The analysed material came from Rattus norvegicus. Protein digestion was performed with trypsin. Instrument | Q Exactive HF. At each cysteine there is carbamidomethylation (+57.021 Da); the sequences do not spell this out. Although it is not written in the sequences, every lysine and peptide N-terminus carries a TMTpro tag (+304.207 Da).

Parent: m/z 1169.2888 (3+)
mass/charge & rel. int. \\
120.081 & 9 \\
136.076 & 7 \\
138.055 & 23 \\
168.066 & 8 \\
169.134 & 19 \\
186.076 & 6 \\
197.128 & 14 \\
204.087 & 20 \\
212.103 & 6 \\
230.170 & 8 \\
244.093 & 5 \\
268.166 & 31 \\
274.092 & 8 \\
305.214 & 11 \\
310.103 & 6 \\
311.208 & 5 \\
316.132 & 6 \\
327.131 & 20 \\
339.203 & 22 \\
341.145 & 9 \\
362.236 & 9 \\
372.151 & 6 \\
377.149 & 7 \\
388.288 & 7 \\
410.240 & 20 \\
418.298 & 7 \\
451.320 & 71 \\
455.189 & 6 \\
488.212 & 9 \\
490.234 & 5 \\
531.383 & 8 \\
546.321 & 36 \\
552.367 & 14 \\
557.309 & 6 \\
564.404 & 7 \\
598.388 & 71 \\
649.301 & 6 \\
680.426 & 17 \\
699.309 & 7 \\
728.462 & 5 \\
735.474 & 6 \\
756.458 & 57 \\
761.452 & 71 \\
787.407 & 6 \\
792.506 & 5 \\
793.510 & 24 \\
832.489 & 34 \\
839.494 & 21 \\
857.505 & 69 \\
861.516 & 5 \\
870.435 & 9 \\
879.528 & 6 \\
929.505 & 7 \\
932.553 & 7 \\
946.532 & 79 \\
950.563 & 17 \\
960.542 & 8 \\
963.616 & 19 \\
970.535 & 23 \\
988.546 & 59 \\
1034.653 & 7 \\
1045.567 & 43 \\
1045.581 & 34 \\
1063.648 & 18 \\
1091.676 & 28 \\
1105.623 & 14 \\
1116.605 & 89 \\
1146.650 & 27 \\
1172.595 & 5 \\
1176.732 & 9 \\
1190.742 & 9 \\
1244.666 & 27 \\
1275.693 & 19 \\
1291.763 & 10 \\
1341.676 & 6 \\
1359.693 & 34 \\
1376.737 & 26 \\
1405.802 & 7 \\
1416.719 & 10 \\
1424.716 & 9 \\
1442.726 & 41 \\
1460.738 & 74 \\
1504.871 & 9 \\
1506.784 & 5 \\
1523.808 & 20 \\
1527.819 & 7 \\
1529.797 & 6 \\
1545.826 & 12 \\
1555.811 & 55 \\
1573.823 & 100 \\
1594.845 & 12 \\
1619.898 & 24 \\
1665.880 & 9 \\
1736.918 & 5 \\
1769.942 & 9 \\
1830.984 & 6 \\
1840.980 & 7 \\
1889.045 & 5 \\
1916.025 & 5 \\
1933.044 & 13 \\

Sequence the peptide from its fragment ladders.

The precursor, m/z 1169.2888 with charge state 3+, has neutral mass 3504.845 Da.

y ions in order from the C-terminus, measured from water plus a proton (19.018):
y1 451.320: +432.302 = K(+304.21)
y2 598.388: +147.068 = F
y3 761.452: +163.064 = Y
y4 832.489: +71.037 = A
y5 946.532: +114.043 = N
y7 1146.650: +200.118 = a gap (could be L/I + S, or T + V, in either order)
y8 1275.693: +129.043 = E
y9 1376.737: +101.044 = T
y10 1523.808: +147.071 = F
y11 1594.845: +71.037 = A
y12 1665.880: +71.035 = A
y13 1736.918: +71.038 = A
y15 1933.044: +196.126 = a gap (could be P + V, in either order)
Intact peptide (MH+) less the final y ion: 1572.81 = residues not identified by this step

b series, read from the N-terminus, beginning at a proton (1.007):
b1 362.236: +361.229 = G with the terminal +304.21
b3 546.321: +184.085 = a gap (could be P + S, in either order)
b5 756.458: +210.137 = a gap (could be L/I + P, in either order)
b6 857.505: +101.047 = T
b7 988.546: +131.041 = M
b8 1045.567: +57.021 = G
b9 1116.605: +71.038 = A
b10 1244.666: +128.061 = Q
b11 1359.693: +115.027 = D
b12 1460.738: +101.045 = T
b13 1573.823: +113.085 = L/I
b15 1769.942: +196.119 = a gap (could be P + V, in either order)
b16 1840.980: +71.038 = A

Combined: G[184.085][210.137]TMGAQDTL[196.119]AAAFTE[200.118]NAYFK. These steps give only the mass of each gap. Read L as L or I.

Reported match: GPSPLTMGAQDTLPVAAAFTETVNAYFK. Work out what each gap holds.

184.085: PS, 184.085 by calculation
210.137: PL, 210.137 by calculation
196.119: PV, 196.121 by calculation
200.118: TV, 200.116 by calculation
Total: 3504.846 Da calculated, 3504.845 Da from the precursor.

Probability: 99%
Peak annotations: Imm-F at 120.081; Imm-Y at 136.076; int PV-CO at 169.134; int PV at 197.128; int QD at 244.093; int PVA at 268.166; tag ion at 305.214; int PVAA at 339.203; b1 at 362.236; int GAQD at 372.151; int PVAAA at 410.240; y1 at 451.320; b3 at 546.321; int PVAAAF at 557.309; y2 at 598.388; a5 at 728.462; b5 at 756.458; y3 at 761.452; y4 at 832.489; b6-H2O at 839.494; b6 at 857.505; y5-NH3 at 929.505; y5 at 946.532; b7-H2O at 970.535; b7 at 988.546; b8 at 1045.567; b9 at 1116.605; y7 at 1146.650; b10 at 1244.666; y8 at 1275.693; b11-H2O at 1341.676; b11 at 1359.693; y9 at 1376.737; b12-H2O at 1442.726; b12 at 1460.738; y10-NH3 at 1506.784; y10 at 1523.808; a13 at 1545.826; b13-H2O at 1555.811; b13 at 1573.823; y11 at 1594.845; y12 at 1665.880; y13 at 1736.918; b15 at 1769.942; b16 at 1840.980; y15-NH3 at 1916.025; y15 at 1933.044